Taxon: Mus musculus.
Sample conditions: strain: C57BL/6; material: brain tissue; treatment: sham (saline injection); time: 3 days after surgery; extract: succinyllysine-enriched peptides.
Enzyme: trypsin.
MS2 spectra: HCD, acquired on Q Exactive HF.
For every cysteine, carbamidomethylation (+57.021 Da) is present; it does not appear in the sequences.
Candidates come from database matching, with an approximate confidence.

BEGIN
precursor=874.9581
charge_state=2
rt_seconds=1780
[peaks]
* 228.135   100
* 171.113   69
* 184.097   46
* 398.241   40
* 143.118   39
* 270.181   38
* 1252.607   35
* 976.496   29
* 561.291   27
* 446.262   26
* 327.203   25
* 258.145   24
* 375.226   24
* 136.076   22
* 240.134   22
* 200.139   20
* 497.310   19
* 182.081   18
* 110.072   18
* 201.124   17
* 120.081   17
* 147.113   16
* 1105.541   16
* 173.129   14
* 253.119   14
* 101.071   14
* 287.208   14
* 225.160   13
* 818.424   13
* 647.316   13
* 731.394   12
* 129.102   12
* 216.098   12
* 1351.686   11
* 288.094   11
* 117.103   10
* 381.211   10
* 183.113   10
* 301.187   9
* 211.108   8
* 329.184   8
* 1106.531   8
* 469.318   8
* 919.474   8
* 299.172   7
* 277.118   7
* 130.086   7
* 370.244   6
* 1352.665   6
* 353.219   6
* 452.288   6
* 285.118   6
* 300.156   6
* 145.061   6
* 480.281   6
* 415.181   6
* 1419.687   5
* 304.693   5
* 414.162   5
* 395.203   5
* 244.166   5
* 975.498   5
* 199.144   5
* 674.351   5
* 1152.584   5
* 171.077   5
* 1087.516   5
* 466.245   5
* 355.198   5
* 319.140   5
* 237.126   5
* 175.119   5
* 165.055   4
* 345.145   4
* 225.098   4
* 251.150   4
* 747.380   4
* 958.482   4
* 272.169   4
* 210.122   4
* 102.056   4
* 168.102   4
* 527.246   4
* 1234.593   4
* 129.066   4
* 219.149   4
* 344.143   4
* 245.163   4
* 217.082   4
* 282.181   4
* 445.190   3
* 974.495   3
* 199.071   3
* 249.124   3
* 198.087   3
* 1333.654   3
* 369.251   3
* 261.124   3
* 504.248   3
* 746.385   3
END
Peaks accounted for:
y1	147.113
y2	375.226
y3	446.262
y4	561.291
y6	731.394
y7	818.424
y8	919.474
y9	976.496
y10	1105.541
y11	1252.607
y12	1351.686
b2	171.113
b3	270.181
b4	398.241
b5	497.310
y1-H2O	129.102
y1-NH3	130.086
y9-H2O	958.482
y11-H2O	1234.593
y12-H2O	1333.654
b4-NH3	381.211
b5-NH3	480.281
a2	143.118
a4	370.244
a5	469.318
SGI-H2O internal	240.134
SGI internal	258.145
IDA internal	300.156
VVQ internal	327.203
DAK[+100.0160] internal	415.181
QVFE internal	504.248
Q immonium	101.071
E immonium	102.056
F immonium	120.081
Best match: AVVQVFEGTSGIDAK[+100.0160]K, probability 99%
Modified residues: succinylation on K15
Formula: C77H125N19O27
Explained intensity: 50%
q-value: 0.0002
Source protein: V-type proton ATPase subunit B, brain isoform (Atp6v1b2, P62814)
Precursor neutral mass: 1747.902 Da